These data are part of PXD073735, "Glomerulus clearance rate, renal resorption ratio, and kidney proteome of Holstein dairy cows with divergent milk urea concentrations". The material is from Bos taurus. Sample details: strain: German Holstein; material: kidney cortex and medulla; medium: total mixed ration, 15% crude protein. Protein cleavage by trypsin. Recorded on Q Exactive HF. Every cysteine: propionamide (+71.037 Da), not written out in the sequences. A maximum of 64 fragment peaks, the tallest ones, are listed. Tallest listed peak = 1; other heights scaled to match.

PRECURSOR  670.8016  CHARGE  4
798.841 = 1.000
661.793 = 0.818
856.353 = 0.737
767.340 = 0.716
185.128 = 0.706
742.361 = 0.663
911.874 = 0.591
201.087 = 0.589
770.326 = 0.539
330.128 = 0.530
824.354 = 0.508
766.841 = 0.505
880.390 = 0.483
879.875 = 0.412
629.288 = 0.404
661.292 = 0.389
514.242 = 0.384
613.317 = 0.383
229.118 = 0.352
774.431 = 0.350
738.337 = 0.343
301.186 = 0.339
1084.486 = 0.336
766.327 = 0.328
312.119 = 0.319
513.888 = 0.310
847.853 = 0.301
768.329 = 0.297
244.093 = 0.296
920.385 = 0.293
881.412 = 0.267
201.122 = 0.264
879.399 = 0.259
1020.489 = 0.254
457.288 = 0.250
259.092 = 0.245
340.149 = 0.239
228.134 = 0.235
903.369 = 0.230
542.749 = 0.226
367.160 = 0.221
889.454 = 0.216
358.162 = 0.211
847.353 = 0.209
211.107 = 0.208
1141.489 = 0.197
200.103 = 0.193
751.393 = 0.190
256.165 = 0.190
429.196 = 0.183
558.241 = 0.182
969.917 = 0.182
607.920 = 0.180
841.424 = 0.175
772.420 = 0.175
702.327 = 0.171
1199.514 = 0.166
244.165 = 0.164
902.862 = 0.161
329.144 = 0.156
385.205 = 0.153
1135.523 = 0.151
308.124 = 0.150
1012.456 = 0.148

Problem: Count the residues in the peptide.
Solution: The peptide is 24 residues long.

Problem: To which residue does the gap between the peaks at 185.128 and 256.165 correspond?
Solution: Delta = 71.037; match: alanine (A) (residue mass 71.037).

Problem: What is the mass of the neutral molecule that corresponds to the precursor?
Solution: The calculation (m/z − 1.00728) × 4 returns 2679.177 Da.

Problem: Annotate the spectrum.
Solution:
185.128 b(2)
201.087 internal AE
201.122 internal EV-CO
211.107 internal EV-H2O
228.134 internal VQ
229.118 internal EV
244.093 internal QD
256.165 b(3)
259.092 internal EE
301.186 y(3)
312.119 internal AEE-H2O
330.128 internal AEE
340.149 internal EEV-H2O
358.162 internal EEV
385.205 b(4)
429.196 internal AEEV
457.288 y(4)
513.888 y(13)+++
542.749 y(9)++
613.317 b(6)
742.361 b(7)
751.393 y(6)
766.841 y(14)-CH4SO++
767.340 y(14)-CH4SO++ iso1
770.326 y(13)++
798.841 y(14)++
824.354 y(15)-CH4SO++
841.424 b(8)
847.353 y(15)-H2O++
847.853 y(15)-H2O++ iso1
856.353 y(15)++
911.874 y(16)-NH3++
920.385 y(16)++
969.917 y(17)++
1020.489 y(9)-CH4SO
1084.486 y(9)
1135.523 y(10)-CH4SO
1199.514 y(10)

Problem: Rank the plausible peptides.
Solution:
- ALAEEVEVQDGPNEDGEM[Oxidation]FM[Oxidation]RPGK (99%)

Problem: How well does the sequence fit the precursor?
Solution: Calc. m/z 670.8021, error -0.7 ppm.

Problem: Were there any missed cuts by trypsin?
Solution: No site was missed.

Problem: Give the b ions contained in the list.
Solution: b2, b3, b4, b6, b7 and b8.